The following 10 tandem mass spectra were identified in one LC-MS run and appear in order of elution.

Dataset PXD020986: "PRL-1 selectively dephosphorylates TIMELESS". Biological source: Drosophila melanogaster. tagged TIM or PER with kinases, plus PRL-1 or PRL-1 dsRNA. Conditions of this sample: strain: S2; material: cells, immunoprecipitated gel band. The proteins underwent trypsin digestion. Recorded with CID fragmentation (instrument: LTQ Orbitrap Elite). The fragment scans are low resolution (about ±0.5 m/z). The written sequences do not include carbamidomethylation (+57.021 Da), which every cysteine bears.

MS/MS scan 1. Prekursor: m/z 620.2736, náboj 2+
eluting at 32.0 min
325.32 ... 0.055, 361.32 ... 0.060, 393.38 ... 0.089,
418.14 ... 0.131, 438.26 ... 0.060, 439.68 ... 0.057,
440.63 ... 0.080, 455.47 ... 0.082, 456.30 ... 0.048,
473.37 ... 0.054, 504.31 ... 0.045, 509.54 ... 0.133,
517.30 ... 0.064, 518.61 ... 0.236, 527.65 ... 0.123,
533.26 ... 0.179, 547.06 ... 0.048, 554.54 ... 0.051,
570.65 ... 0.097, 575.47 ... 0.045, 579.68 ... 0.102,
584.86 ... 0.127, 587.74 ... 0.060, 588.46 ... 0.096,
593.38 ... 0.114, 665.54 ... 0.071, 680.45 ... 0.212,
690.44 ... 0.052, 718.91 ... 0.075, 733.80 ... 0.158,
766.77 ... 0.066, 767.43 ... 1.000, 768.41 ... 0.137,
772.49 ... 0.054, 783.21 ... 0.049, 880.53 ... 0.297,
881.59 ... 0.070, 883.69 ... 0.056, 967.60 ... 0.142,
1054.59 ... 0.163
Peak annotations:
y(2) +WR 361.32
y(3) +G 418.14
y(4) +D 533.26
y(5) +M(+15.99) 680.45
y(6) +S 767.43
y(7) +L 880.53
y(8) +S 967.60
y(9) +S 1054.59
y(10)(2+) +N 584.86
b(5) 473.37
b(5)-18 455.47
b(7)-17 690.44
y(6) iso1 768.41
y(7) iso1 881.59
Sequence: ANSSLSM(+15.99)DGWR
Confidence in the match: 0.99
Monoisotopic mass: 1238.5350 Da

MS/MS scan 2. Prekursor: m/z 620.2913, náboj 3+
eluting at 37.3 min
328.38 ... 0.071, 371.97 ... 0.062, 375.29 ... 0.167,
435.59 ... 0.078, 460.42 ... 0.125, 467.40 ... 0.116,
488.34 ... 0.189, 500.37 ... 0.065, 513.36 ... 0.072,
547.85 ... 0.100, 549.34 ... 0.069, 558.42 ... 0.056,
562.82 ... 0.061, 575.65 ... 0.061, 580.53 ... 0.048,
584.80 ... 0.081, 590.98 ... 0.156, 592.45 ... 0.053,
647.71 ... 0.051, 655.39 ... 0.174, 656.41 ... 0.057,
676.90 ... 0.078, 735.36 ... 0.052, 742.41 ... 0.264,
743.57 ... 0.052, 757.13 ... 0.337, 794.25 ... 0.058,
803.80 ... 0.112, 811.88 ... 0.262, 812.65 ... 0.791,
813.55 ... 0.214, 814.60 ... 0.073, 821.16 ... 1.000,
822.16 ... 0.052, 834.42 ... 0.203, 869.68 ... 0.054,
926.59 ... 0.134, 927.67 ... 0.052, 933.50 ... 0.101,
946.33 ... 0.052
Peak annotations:
y(4) 558.42
y(5) +P 655.39
y(5)(2+) 328.38
y(6) +S 742.41
y(8) +LA 926.59
y(9)(2+) +V 513.36
y(10)(2+) +V 562.82
y(12)(2+) +VE 676.90
y(13)(2+) +C 757.13
y(14)(2+) +Q 821.16
y(14)(3+) 547.85
b(6) 735.36
b(7) +V 834.42
b(8) +V 933.50
b(8)(2+) 467.40
y(5) iso1 656.41
y(6) iso1 743.57
y(8) iso1 927.67
Sequence: AM(+15.99)QCVEVVLASPCHNK
Confidence in the match: 0.99
Monoisotopic mass: 1857.8536 Da

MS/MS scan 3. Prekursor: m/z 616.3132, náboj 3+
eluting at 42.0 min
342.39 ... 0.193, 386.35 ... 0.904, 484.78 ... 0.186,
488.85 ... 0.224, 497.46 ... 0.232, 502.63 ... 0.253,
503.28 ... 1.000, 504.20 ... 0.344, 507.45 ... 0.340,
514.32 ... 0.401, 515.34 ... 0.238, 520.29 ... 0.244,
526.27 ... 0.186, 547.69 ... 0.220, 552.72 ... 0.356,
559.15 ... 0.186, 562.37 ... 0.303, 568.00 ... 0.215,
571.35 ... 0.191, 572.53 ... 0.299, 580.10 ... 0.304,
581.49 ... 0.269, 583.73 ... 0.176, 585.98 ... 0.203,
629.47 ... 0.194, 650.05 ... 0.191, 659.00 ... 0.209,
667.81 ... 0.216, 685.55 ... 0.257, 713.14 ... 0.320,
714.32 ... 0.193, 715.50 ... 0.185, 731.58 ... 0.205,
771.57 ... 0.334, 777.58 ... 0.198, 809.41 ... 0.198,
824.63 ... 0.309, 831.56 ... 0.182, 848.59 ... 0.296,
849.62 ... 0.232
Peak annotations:
y(3) +PNR 386.35
y(4) +Q 514.32
y(7) +GSL 771.57
b(6) 572.53
b(7) +L 685.55
b(8) +Y 848.59
b(13)(2+) 667.81
b(14)(2+) +Q 731.58
Sequence: GPTQSTLYVEGSLQPNR
Confidence in the match: 0.90
Monoisotopic mass: 1845.9221 Da

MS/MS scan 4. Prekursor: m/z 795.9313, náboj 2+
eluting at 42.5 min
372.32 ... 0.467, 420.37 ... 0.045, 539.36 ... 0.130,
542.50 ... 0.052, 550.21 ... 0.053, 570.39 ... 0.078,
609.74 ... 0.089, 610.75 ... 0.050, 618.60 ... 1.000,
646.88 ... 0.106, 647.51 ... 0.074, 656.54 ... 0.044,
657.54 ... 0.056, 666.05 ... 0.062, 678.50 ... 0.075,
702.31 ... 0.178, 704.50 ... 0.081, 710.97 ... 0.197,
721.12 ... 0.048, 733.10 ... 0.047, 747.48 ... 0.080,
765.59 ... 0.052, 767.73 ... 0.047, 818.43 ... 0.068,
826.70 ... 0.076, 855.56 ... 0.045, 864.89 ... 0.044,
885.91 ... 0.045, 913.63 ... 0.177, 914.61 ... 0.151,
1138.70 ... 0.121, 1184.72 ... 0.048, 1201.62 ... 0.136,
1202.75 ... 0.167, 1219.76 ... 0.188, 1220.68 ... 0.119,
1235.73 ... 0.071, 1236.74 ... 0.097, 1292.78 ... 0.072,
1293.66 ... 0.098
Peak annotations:
y(4) 372.32
y(6) +GI 542.50
y(7) +N 656.54
y(9) +GL 826.70
y(10) +S 913.63
y(13) +PGA 1138.70
y(14) +P 1235.73
y(14)(2+) 618.60
y(15) +G 1292.78
y(15)(2+) 646.88
y(16)(2+) +Q 710.97
y(17)(2+) +L 767.73
b(8) 678.50
b(9) +S 765.59
b(14) 1219.76
b(9)-18 747.48
b(14)-18 1201.62
b(14)-17 1202.75
b(14) iso1 1220.68
Sequence: GLQGPPGASGLNGIPGAK
Confidence in the match: 0.99
Monoisotopic mass: 1589.8526 Da

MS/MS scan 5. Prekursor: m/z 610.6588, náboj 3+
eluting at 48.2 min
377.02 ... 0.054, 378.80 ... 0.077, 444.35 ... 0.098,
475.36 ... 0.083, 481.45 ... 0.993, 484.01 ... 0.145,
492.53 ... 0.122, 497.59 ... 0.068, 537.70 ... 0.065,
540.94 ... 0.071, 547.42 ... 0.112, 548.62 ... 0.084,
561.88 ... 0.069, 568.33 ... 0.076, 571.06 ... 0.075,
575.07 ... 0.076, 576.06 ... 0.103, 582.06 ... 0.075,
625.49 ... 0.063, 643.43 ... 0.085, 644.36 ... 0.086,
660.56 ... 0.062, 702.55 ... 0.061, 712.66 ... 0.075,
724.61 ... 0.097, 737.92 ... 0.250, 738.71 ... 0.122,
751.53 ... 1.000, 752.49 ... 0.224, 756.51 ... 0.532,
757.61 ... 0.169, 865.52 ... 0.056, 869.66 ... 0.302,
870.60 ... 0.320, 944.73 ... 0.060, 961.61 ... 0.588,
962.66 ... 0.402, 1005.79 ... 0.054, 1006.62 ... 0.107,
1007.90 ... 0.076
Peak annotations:
y(6) 751.53
y(8) +PL 961.61
y(8)(2+) 481.45
b(6) 643.43
b(7) +I 756.51
b(7)(2+) 378.80
b(8) +I 869.66
b(9)(2+) +P 484.01
b(6)-18 625.49
y(6) iso1 752.49
b(7) iso1 757.61
y(8) iso1 962.66
Sequence: KPDTNSIIPLPTNYEK
Confidence in the match: 0.90
Monoisotopic mass: 1828.9571 Da

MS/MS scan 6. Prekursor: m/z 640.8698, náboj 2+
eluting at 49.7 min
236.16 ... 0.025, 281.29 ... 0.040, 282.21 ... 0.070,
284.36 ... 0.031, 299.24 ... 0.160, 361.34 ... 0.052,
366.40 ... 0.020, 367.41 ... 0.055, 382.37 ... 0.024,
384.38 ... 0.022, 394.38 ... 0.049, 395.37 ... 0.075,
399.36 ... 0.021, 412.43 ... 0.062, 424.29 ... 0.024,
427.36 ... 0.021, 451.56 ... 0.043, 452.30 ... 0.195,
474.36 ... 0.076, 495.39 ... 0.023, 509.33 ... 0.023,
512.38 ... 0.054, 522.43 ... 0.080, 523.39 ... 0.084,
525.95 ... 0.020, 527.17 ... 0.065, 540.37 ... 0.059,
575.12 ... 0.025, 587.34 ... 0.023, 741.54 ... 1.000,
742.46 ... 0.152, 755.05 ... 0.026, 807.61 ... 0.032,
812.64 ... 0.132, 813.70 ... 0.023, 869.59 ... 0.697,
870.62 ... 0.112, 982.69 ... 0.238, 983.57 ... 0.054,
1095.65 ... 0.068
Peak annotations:
y(3) +GER 361.34
y(4) +I 474.36
y(5) +L 587.34
y(7) +PG 741.54
y(8) +A 812.64
y(9) +G 869.59
y(10) +I 982.69
b(3) +QGL 299.24
b(4) +I 412.43
b(6) +GA 540.37
b(9) +PGL 807.61
b(3)-18 281.29
b(3)-17 282.21
b(4)-18 394.38
b(4)-17 395.37
b(5)-17 452.30
b(6)-18 522.43
b(6)-17 523.39
a(4) 384.38
a(6) 512.38
y(7) iso1 742.46
y(8) iso1 813.70
y(9) iso1 870.62
y(10) iso1 983.57
Sequence: QGLIGAPGLIGER
Confidence in the match: 0.99
Monoisotopic mass: 1279.7248 Da

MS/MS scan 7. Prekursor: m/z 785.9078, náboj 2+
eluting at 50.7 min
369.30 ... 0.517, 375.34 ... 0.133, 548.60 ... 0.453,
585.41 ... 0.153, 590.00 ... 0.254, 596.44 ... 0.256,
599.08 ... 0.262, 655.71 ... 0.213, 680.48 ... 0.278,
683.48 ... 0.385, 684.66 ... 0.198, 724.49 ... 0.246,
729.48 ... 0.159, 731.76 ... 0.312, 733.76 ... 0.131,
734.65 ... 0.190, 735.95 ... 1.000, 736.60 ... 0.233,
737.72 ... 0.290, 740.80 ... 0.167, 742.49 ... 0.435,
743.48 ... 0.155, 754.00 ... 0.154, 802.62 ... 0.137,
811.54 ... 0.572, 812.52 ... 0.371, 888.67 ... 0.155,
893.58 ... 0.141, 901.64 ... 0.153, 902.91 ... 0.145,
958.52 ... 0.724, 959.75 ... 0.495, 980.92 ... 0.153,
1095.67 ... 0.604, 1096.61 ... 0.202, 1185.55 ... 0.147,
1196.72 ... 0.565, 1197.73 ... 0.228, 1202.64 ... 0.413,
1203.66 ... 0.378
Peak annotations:
y(3) +PPR 369.30
y(5) +NL 596.44
y(6) +S 683.48
y(7) +Q 811.54
y(8) +F 958.52
y(9) +H 1095.67
y(9)(2+) 548.60
y(10) +T 1196.72
y(10)(2+) 599.08
y(11)(2+) +L 655.71
b(3) +NFL 375.34
b(10) 1202.64
y(10)-18(2+) 590.00
b(6)-18 742.49
b(10)-17 1185.55
a(5) 585.41
y(6) iso1 684.66
b(6)-18 iso1 743.48
y(7) iso1 812.52
y(9) iso1 1096.61
y(10) iso1 1197.73
b(10) iso1 1203.66
Sequence: NFLTHFQSNLPPR
Confidence in the match: 0.99
Monoisotopic mass: 1569.8052 Da

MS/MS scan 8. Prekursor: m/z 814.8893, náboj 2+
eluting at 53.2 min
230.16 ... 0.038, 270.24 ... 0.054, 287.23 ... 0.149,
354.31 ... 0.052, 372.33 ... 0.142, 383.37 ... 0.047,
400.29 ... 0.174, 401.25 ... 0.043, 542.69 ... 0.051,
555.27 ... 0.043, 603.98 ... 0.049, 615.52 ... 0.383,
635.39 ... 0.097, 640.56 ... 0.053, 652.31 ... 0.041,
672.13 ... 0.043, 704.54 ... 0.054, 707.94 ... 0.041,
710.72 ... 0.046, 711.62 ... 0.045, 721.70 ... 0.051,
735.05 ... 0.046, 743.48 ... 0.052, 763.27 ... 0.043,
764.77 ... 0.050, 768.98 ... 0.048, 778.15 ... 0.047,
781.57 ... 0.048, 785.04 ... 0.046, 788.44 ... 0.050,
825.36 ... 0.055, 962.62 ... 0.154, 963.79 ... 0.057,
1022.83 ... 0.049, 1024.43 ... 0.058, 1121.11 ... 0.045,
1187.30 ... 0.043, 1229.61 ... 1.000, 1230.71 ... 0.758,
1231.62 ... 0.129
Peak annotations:
y(6) 635.39
y(9) +DLV 962.62
y(12) +PGL 1229.61
y(12)(2+) 615.52
y(13)(2+) +I 672.13
b(2) +ND 230.16
b(3) +G 287.23
b(4) +I 400.29
b(3)-17 270.24
b(4)-17 383.37
a(4) 372.33
b(4) iso1 401.25
y(9) iso1 963.79
y(12) iso1 1230.71
Sequence: NDGIPGLDLVDDGSNK
Confidence in the match: 0.90
Monoisotopic mass: 1627.7689 Da

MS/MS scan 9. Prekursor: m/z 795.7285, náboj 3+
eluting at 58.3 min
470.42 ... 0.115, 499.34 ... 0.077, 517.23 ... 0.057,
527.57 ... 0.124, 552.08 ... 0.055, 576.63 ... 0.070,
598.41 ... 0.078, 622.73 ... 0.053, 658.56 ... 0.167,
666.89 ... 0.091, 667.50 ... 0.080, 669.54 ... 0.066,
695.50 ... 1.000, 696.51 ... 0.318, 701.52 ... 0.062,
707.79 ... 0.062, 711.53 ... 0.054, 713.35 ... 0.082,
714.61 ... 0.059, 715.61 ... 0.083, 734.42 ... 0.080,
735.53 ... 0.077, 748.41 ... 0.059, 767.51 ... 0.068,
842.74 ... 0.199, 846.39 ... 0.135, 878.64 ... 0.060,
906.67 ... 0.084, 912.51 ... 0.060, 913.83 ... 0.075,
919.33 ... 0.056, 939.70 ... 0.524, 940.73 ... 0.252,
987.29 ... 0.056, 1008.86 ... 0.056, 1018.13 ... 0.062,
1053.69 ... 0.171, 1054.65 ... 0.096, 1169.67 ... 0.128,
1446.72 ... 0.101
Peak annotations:
y(4) 499.34
y(5) +V 598.41
y(6) +P 695.50
y(7) +F 842.74
y(8) +P 939.70
y(8)(2+) 470.42
y(9) +N 1053.69
y(9)(2+) 527.57
b(6) 713.35
b(8) +AQ 912.51
b(10) +EQ 1169.67
b(11)(2+) +Y 666.89
b(12) +N 1446.72
b(7)-17 767.51
y(6) iso1 696.51
y(8) iso1 940.73
y(9) iso1 1054.65
Sequence: IWNQGNAQEQYNPFPVNPLR
Confidence in the match: 0.90
Monoisotopic mass: 2384.1662 Da

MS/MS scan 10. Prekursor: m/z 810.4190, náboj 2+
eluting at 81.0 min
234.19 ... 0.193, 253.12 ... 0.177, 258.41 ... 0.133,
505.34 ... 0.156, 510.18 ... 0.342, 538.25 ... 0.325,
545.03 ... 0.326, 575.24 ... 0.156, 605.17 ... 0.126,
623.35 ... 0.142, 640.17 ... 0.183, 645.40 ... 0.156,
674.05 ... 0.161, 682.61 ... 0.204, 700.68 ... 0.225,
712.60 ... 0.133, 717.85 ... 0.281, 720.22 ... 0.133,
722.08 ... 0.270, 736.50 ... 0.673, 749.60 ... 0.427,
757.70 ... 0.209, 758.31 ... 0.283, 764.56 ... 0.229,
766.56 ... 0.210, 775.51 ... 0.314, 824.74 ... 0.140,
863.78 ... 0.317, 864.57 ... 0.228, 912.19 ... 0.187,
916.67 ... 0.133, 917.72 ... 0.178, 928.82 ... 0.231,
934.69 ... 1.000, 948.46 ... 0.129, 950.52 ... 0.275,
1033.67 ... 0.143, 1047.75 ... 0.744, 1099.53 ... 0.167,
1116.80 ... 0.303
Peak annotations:
y(2) +SK 234.19
y(5) +GTL 505.34
y(7) +LM 749.60
y(8) +N 863.78
y(9) +A 934.69
y(10) +I 1047.75
b(7) 757.70
y(9)-18 916.67
y(9)-17 917.72
Sequence: DTENIIANLMGTLSK
Confidence in the match: 0.90
Monoisotopic mass: 1618.8236 Da